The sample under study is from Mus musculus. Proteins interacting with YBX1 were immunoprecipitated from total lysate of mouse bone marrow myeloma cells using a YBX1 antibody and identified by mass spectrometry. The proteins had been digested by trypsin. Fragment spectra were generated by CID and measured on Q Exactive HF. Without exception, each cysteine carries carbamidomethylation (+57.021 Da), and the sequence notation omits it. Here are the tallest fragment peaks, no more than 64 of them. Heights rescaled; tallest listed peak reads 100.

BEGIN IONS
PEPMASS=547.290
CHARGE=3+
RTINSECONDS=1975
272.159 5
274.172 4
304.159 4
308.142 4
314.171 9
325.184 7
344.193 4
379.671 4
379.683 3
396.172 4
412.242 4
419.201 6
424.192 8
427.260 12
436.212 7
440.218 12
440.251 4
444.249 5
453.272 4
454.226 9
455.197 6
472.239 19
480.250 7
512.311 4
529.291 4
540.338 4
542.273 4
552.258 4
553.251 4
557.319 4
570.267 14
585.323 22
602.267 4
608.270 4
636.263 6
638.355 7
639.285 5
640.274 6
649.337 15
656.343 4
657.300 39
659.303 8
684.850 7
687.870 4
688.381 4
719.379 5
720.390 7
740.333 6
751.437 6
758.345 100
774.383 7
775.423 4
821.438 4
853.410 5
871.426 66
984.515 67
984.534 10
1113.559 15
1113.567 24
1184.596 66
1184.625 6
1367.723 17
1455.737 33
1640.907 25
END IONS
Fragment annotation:
- y2 +ER, 304.159
- y4 +EH, 570.267
- y5 +S, 657.300
- y6 +T, 758.345
- y6^2+, 379.671
- y7 +L, 871.426
- y7^2+, 436.212
- y8 +L, 984.515
- y9 +E, 1113.559
- y10 +A, 1184.596
- y11^2+ +I, 649.337
- y12^2+ +A, 684.850
- y13 +S, 1455.737
- b3 +ALS, 272.159
- y3-NH3, 424.192
- y4-H2O, 552.258
- y5-H2O, 639.285
- y5-NH3, 640.274
- y6-H2O, 740.333
- y7-H2O, 853.410
- y13-H2O^2+, 719.379
- b4-H2O, 325.184
- b7-H2O, 638.355
- b8-H2O, 751.437
- int(IAE), 314.171
Peptide matches:
1. ALSAIAELLTSEHER 0.99
Modified residues: none
Intensity explained: 64%
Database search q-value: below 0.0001